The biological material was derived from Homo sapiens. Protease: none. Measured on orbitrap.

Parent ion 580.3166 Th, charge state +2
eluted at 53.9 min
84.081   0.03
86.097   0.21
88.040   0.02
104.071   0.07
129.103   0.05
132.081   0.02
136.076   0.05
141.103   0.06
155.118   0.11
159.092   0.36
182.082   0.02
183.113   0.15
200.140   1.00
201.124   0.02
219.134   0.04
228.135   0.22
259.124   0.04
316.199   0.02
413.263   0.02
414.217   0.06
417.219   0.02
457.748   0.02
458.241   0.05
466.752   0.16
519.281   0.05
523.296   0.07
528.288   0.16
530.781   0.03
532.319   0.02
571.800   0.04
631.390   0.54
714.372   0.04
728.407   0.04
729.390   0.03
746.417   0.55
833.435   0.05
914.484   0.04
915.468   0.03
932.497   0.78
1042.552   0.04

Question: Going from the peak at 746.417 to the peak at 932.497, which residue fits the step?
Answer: Here the gap is 186.080, a match for tryptophan (W) with its residue mass of 186.079.

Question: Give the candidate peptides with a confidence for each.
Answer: NLWDGARKTV
Conf.: very high, 99%

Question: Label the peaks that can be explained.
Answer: 200.140 (a2), 932.497 (y8), 746.417 (y7), 631.390 (y6), 159.092 (Imm-W), 228.135 (b2), 86.097 (Imm-L/I), 466.752 (y8^2), 523.296 (y9^2), 414.217 (b3), 458.241 (y8-NH3^2), 914.484 (y8-H2O), 571.800 (precursor-NH3^2), 219.134 (y2), 1042.552 (b9), 728.407 (y7-H2O), 915.468 (y8-NH3), 729.390 (y7-NH3), 84.081 (Imm-K-NH3), 413.263 (int. GARK), 88.040 (Imm-D), 316.199 (y6^2), 457.748 (y8-H2O^2), 201.124 (y2-H2O)

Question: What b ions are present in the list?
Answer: b2, b3 and b9.